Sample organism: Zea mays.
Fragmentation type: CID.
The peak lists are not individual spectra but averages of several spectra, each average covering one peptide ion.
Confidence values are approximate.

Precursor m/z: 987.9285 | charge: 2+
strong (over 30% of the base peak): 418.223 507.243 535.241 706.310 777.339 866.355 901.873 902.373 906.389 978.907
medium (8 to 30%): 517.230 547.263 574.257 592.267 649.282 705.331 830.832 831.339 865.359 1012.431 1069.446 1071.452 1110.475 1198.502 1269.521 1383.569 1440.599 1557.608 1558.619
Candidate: TAAAGYGGGAEGFC[Carbamidomethyl]SAEPSSK
Probability: 99%
Could also be: none found
Modified residues: carbamidomethylation on C14
Calculated monoisotopic mass: 1973.8425 Da
Cleavages seen: 14 of 20
Order not fixed by the main ion series: T1-A2, G5-Y6, S15-A16, P18-K21
Assigned peaks: y4 = 418.223, y5 +E = 547.263, y7 +SA = 705.331, y8 +C[Carbamidomethyl] = 865.359, y9 +F = 1012.431, y10 +G = 1069.446, y11 +E = 1198.502, y12 +A = 1269.521, y14 +GG = 1383.569, y15 +G = 1440.599, y17^2 +GY = 830.832, y18^2 +A = 866.355, y19^2 +A = 901.873, b6 = 535.241, b7 +G = 592.267, b8 +G = 649.282, b9 +G = 706.310, b10 +A = 777.339, b11 +E = 906.389, b13 +GF = 1110.475, b17 = 1557.608, b6-18 = 517.230, b7-18 = 574.257, a6 = 507.243, precursor-18^2 = 978.907, y17^2+i = 831.339, y19^2+i = 902.373, b17+i = 1558.619